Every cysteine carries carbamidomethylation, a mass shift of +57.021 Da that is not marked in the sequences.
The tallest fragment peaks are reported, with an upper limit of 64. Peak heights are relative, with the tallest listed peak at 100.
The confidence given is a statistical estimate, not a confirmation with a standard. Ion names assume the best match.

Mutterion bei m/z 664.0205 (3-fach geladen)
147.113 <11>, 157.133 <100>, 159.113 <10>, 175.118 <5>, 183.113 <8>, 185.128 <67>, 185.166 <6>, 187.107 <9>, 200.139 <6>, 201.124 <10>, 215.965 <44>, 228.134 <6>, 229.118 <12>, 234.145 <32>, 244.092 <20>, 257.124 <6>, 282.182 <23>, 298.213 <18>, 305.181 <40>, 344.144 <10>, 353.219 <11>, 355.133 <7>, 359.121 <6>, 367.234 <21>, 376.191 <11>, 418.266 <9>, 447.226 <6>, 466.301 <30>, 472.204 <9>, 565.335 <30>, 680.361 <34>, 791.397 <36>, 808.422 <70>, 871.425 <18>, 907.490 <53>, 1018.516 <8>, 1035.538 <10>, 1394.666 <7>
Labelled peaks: {"147.113": "y1 +K", "234.145": "y2 +S", "305.181": "y3 +A", "418.266": "y4 +L", "565.335": "y5 +F", "680.361": "y6 +D", "808.422": "y7 +Q", "907.490": "y8 +V", "1035.538": "y9 +Q", "185.128": "b2 +AI", "298.213": "b3 +L", "201.124": "y4-17^2", "791.397": "y7-17", "1018.516": "y9-17", "367.234": "b4-18", "466.301": "b5-18", "157.133": "a2", "159.113": "internal SV-28", "187.107": "internal SV", "200.139": "internal QV-28", "228.134": "internal QV", "229.118": "internal LD", "244.092": "internal DQ", "257.124": "internal QQ", "344.144": "internal LDD", "359.121": "internal DDQ", "447.226": "internal DFLA", "472.204": "internal LDDQ"}
Putative IDs:
#1 AILSVLDDQQVQDFLASK	99%
Formula: C88H144N22O30 | Error: -1.1 ppm | Cleavages seen: 11 of 17 | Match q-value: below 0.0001 | Protein match: ATP synthase subunit delta (atpH, P95786)

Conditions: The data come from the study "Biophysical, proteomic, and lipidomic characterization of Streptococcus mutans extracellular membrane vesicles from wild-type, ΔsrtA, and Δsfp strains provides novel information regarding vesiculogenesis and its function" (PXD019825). Sampled organism(s): Streptococcus mutans serotype C. Sample conditions: material: cytoplasmic membrane; medium: Terleckyj defined medium; genotype: sfp deletion. Enzyme used for proteolysis: trypsin. MS instrument: Q Exactive HF.